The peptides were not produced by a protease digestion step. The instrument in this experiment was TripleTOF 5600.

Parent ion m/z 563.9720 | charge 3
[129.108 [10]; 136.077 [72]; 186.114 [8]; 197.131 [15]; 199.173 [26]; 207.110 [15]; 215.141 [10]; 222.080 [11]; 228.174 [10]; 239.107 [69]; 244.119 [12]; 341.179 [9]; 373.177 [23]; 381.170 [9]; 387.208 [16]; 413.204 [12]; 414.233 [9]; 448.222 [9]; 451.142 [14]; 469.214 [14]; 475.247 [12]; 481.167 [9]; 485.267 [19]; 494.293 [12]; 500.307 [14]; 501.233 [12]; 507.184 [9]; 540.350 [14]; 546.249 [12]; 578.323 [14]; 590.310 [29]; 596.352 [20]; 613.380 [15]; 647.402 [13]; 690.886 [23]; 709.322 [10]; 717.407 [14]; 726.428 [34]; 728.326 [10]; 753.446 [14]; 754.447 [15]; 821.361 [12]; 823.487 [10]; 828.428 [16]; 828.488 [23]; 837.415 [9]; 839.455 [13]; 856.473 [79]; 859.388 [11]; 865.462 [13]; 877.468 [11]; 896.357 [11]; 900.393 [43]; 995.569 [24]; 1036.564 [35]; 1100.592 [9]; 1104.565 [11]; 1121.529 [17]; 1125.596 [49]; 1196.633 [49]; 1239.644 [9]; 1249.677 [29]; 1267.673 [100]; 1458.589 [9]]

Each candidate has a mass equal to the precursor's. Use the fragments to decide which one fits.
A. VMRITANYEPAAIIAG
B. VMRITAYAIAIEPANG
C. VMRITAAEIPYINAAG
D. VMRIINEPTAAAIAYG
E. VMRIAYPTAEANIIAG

Best fit: D
b and y ions that find a matching peak: 2 for A, 1 for B, 1 for C, 8 for D and 1 for E.

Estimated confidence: confident, 99%
Annotation: [(1267.673, "b12"), (856.473, "b7"), (136.077, "imm(Y)"), (239.107, "y2"), (1196.633, "b11"), (1125.596, "b10"), (1036.564, "b9-H2O"), (1249.677, "b12-H2O"), (590.310, "b11-NH3^2+"), (690.886, "b13^2+"), (596.352, "b5-NH3"), (613.380, "b5"), (500.307, "b4"), (717.407, "b14-H2O^2+"), (839.455, "b7-NH3"), (341.179, "PTAA internal")]